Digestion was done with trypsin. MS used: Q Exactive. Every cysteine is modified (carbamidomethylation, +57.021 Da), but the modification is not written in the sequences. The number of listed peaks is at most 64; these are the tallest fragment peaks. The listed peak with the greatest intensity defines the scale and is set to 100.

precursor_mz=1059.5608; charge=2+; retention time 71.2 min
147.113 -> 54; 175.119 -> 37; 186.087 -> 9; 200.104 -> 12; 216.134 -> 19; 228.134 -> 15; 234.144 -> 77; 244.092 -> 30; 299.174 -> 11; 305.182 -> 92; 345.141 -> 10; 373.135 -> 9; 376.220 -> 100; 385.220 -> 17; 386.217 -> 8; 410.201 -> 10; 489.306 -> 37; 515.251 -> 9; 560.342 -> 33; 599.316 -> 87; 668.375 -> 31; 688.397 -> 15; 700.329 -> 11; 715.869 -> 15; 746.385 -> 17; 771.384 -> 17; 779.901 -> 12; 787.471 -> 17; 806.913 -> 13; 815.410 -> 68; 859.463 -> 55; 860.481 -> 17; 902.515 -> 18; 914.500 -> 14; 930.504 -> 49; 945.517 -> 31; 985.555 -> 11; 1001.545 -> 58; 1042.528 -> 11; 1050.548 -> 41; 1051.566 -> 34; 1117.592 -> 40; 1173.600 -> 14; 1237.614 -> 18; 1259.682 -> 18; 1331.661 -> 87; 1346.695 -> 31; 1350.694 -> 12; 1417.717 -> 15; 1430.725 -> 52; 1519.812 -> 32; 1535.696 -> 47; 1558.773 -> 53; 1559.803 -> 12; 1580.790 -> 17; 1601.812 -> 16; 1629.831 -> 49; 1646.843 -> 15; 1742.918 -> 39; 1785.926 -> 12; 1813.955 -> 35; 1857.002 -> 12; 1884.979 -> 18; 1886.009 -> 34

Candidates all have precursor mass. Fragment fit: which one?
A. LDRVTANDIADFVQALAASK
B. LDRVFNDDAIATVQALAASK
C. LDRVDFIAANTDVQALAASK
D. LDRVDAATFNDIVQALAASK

Pick C, LDRVDFIAANTDVQALAASK.

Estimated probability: 99%
Matched peaks:
y1	147.113
y2	234.144
y3	305.182
y4	376.220
y5	489.306
y6	560.342
y7	688.397
y8	787.471
y11	1117.592
y13	1259.682
y15	1519.812
y18 2+	945.517
b3	385.220
b5	599.316
b6	746.385
b7	859.463
b8	930.504
b9	1001.545
b12	1331.661
b13	1430.725
b13 2+	715.869
b14	1558.773
b14 2+	779.901
b15	1629.831
b15 2+	815.410
b16	1742.918
b17	1813.955
b18	1884.979
y2-H2O	216.134
b14-NH3 2+	771.384
b15-NH3 2+	806.913
a8	902.515
a18	1857.002
p-H2O 2+	1050.548
int(AN)	186.087
int(QA)	200.104
int(VQ)	228.134
int(VQA)	299.174